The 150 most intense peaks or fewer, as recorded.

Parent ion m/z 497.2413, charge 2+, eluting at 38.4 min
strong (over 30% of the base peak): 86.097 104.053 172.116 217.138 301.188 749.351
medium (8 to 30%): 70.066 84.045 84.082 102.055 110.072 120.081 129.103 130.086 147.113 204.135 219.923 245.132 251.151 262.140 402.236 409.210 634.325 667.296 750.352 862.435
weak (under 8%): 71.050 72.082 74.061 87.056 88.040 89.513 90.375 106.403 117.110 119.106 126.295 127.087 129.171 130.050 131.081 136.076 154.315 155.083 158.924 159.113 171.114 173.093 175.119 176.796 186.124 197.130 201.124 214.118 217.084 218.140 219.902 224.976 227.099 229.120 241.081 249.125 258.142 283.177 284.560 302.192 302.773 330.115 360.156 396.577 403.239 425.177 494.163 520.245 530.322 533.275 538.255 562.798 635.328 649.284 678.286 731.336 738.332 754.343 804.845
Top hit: MLDTMTPGK
Estimated probability: 99%
Not ruled out: none
PTMs: none | Theoretical neutral mass: 992.4671 Da | Share of listed intensity explained: 65% | Bonds covered: 8 of 8 | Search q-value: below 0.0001 | Order taken from the database: none
Assignments: immonium P (70.066), immonium T (74.061), immonium K-NH3 (84.082), immonium L/I (86.097), immonium D (88.040), immonium M (104.053), int(PG-CO) (127.087), y1-H2O (129.103), y1-NH3 (130.086), y1 (147.113), int(PG) (155.083), y2-H2O (186.124), int(LD-CO) (201.124), y2 (204.135), int(DT) (217.084), a2 (217.138), a2 13C (218.140), int(LD) (229.120), b2 (245.132), y3-H2O (283.177), y3 (301.188), y3 13C (302.192), b3 (360.156), y4 (402.236), y4 13C (403.239), y5 (533.275), y6 (634.325), y6 13C (635.328), y7-H2O (731.336), y7 (749.351), y7 13C (750.352), y8 (862.435)

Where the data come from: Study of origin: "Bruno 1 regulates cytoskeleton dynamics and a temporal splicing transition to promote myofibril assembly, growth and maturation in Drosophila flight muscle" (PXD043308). Taxonomy: Drosophila melanogaster. Sample conditions: material: flight muscle. Proteolysis was carried out with trypsin. Fragmentation by HCD; spectra measured on Q Exactive HF.